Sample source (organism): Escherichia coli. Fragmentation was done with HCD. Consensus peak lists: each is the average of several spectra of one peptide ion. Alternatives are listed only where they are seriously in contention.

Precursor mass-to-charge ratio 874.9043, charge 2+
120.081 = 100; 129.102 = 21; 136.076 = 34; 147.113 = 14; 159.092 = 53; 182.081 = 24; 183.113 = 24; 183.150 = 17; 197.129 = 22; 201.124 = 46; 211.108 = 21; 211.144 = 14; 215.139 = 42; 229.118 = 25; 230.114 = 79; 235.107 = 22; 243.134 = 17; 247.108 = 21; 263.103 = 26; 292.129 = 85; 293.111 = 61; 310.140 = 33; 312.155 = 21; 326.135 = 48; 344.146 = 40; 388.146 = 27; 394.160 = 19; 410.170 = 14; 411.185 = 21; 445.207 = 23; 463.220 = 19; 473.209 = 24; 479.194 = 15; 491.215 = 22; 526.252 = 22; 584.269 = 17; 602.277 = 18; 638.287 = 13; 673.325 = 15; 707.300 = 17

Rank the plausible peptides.
1) EVDFFSIGTNDLTQY - firm

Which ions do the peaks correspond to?
120.081  F immonium
136.076  Y immonium
182.081  y(1)
197.129  int. LT-H2O
201.124  a(2)
211.108  b(2)-H2O
215.139  int. LT
229.118  b(2)
230.114  int. TQ
235.107  int. FS
263.103  int. DF
292.129  y(2)-H2O
293.111  y(2)-NH3
310.140  y(2)
326.135  b(3)-H2O
344.146  b(3)
388.146  int. GTND
394.160  y(3)-NH3
410.170  int. DFF
411.185  y(3)
463.220  a(4)
491.215  b(4)
638.287  b(5)
707.300  b(6)-H2O